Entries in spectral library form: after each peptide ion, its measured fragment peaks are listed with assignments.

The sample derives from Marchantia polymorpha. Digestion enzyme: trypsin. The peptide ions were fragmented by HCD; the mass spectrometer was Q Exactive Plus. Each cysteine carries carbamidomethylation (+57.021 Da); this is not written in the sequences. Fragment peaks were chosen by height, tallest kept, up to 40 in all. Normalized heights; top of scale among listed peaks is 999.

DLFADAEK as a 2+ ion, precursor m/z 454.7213
```text
201.123=999 [a2],
680.323=439 [y6],
120.081=295 [immonium F],
533.255=219 [y5],
229.118=157 [b2],
244.165=119,
462.219=100 [y4],
347.192=91 [y3],
147.113=73 [y1],
183.112=68,
334.139=62 [internal-FAD],
276.155=60 [y2],
129.102=59 [y1-18],
679.376=39,
141.102=39,
258.143=38 [y2-18],
405.177=36 [internal-FADA],
219.113=35 [internal-FA],
191.117=29 [internal-FA-28],
130.086=28 [y1-17],
432.250=27,
258.108=25 [internal-ADA],
184.096=24,
387.150=24 [internal-ADAE],
212.103=24,
233.164=23,
187.071=23 [internal-AD],
532.308=22,
156.101=22,
316.113=21 [internal-DAE],
201.085=21 [internal-AE],
534.223=19,
340.665=19 [y6^2+],
330.181=17,
240.134=16,
102.055=16 [immonium E],
419.223=13,
358.209=13,
175.119=13,
506.224=13
```
Assignment confidence: 0.99

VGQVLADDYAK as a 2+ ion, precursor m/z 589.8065
```text
795.386=999 [y7],
285.155=911 [b3],
682.302=684 [y6],
894.453=548 [y8],
101.071=518 [immonium Q],
132.076=364,
243.108=333,
872.459=320,
1079.532=242 [y10],
936.456=241,
186.087=241 [internal-GQ],
502.754=241 [y9-18^2+],
226.081=222,
789.388=202,
157.097=191 [b2],
456.292=188,
611.267=185 [y5],
381.212=159 [y3],
129.102=159 [a2],
120.081=155,
496.240=153 [y4],
725.393=152,
147.112=141 [y1],
174.123=136,
175.118=134,
356.229=124 [a4],
200.139=123 [y2-18],
257.160=122 [a3],
384.223=115 [b4],
718.351=114,
218.149=113 [y2],
539.329=106,
603.331=104,
183.113=94,
136.075=90 [immonium Y],
228.134=84 [internal-QV],
209.054=75,
1080.513=75,
129.065=74,
654.344=73
```
Assignment confidence: 0.99